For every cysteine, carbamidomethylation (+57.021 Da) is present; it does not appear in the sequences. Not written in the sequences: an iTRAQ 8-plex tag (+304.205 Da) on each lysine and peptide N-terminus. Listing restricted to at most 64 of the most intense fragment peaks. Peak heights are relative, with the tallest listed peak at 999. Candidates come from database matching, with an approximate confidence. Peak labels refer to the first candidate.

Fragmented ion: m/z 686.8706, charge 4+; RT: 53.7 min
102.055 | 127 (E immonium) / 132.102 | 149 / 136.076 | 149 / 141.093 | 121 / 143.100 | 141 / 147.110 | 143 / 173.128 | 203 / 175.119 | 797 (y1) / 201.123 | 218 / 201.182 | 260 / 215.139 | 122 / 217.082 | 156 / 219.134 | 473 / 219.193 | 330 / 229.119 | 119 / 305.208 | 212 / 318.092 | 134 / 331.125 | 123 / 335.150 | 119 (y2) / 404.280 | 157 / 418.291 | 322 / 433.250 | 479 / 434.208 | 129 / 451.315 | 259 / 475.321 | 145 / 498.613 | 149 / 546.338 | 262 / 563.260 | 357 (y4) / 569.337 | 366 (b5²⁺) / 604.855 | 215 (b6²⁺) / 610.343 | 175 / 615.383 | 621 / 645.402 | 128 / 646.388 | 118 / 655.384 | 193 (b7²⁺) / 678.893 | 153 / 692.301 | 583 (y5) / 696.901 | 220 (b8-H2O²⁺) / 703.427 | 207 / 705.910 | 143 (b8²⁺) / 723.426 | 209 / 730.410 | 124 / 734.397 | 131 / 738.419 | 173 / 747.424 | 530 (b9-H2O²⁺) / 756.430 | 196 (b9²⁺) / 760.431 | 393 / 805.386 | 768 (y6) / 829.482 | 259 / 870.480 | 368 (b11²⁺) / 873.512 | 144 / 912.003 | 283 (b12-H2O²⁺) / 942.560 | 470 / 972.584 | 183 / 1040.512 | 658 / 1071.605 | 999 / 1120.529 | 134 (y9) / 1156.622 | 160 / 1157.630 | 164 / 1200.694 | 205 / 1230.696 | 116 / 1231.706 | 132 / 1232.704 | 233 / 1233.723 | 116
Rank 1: LKDGDATTTIDTVLEEVCR
Estimated probability: 0.99
PTMs: only the fixed ones; Formula: C102[13C]14H198N30[15N]2O41S; Share of listed intensity explained: 32%; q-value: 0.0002; Residues whose order the peaks leave open: L1-D5, T12-V13, E16-V17

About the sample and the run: Organism(s): Penaeus vannamei. Conditions of this sample: material: hepatopancreas; treatment: white spot syndrome virus infection; time: 12 h post infection. Proteins were proteolysed with trypsin. Acquisition was done on Q Exactive HF.